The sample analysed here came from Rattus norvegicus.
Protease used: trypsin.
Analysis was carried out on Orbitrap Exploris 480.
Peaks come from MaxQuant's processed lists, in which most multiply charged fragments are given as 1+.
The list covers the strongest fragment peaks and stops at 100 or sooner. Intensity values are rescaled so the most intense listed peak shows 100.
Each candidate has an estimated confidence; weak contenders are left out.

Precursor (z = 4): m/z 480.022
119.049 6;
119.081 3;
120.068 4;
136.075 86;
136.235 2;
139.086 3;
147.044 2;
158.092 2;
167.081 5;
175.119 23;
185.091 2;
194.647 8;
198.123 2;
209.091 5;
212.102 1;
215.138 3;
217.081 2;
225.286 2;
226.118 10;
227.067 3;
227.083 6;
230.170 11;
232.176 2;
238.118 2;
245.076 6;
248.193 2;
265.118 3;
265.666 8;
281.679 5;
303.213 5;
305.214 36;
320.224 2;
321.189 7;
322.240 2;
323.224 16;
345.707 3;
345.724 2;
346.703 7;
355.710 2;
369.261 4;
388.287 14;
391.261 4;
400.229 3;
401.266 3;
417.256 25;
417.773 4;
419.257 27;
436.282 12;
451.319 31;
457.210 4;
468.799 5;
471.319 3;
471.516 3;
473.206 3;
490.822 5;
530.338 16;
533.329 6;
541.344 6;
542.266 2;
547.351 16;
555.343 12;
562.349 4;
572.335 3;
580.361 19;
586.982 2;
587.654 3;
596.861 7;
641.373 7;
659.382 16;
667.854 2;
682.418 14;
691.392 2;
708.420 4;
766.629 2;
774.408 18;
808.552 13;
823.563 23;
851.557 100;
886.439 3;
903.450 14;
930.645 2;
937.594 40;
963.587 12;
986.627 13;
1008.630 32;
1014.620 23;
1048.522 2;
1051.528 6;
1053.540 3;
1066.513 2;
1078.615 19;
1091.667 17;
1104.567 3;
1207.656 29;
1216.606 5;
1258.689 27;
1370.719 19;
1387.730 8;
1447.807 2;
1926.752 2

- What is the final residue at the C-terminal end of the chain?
  Arginine [R].

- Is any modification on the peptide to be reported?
  Yes, namely a TMTpro tag on K2 and a TMTpro tag on K9.

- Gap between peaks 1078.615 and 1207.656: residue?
  The observed gap, 129.041, agrees with the residue mass of glutamate (E), 129.043.

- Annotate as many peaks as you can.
  136.075 = Y immonium | 158.092 = y1-NH3 | 175.119 = y1 | 265.666 = b2-NH3²⁺ | 305.214 = intact tag | 346.703 = b3-H2O²⁺ | 355.710 = b3²⁺ | 417.773 = y4²⁺ | 542.266 = b6²⁺ | 547.351 = b2 | 682.418 = a3 | 963.587 = y5 | 1078.615 = y6 | 1207.656 = y7 | 1370.719 = y8

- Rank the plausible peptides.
  NK[TMTpro]YEDEINK[TMTpro]R
Confidence in the match: secure, 99%

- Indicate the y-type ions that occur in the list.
  y1, y4, y5, y6, y7 and y8.

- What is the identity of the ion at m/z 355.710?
  Peak at m/z 355.710, assigned b3²⁺: the first 3 residues (NKY), charge 2+.